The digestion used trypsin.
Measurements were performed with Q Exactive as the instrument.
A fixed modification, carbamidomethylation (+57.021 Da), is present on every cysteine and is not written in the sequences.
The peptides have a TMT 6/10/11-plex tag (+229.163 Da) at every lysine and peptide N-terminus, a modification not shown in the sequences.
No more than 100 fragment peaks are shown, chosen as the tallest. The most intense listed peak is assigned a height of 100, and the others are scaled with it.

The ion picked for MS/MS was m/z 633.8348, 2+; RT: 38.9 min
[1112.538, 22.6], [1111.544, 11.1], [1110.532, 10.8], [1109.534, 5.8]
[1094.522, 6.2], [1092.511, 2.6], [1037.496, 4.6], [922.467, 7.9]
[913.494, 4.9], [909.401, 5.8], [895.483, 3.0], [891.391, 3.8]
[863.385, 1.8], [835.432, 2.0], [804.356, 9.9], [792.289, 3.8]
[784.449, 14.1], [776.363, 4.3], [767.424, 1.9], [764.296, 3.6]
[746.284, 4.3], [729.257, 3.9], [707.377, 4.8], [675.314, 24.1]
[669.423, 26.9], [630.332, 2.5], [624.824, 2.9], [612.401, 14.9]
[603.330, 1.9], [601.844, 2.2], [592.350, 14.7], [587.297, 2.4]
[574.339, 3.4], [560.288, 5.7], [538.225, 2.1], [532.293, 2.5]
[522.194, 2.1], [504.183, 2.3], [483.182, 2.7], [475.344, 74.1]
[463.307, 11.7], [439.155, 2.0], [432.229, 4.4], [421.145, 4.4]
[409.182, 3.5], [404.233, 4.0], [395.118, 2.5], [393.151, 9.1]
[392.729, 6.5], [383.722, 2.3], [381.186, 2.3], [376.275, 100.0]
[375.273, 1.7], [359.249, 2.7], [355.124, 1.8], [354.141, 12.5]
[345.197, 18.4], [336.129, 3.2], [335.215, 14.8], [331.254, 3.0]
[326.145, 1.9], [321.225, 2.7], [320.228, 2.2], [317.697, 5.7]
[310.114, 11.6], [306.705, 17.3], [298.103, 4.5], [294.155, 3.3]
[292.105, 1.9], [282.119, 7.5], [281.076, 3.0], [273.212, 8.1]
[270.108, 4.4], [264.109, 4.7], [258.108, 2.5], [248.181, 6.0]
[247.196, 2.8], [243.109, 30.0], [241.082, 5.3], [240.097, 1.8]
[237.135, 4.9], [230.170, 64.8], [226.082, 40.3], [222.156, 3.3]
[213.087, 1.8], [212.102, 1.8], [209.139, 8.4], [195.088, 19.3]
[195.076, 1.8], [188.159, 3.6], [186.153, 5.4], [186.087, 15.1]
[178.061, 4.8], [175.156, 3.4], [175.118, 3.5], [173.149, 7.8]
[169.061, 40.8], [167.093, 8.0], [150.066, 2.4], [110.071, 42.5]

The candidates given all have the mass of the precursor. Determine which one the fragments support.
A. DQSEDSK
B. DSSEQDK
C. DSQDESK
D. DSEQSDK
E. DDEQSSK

C. Matches among the b and y ions: 8 for A, 7 for B, 12 for C, 7 for D and 6 for E.

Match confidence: 0.99
Labelled peaks: 230.170 -> cleaved tag, 345.197 -> b1, 359.249 -> y1-NH3, 376.275 -> y1, 404.233 -> a2, 432.229 -> b2, 463.307 -> y2, 532.293 -> a3, 560.288 -> b3, 574.339 -> y3-H2O, 592.350 -> y3, 624.824 -> prec-H2O 2+, 675.314 -> b4, 707.377 -> y4, 776.363 -> a5, 804.356 -> b5, 835.432 -> y5, 891.391 -> b6, 922.467 -> y6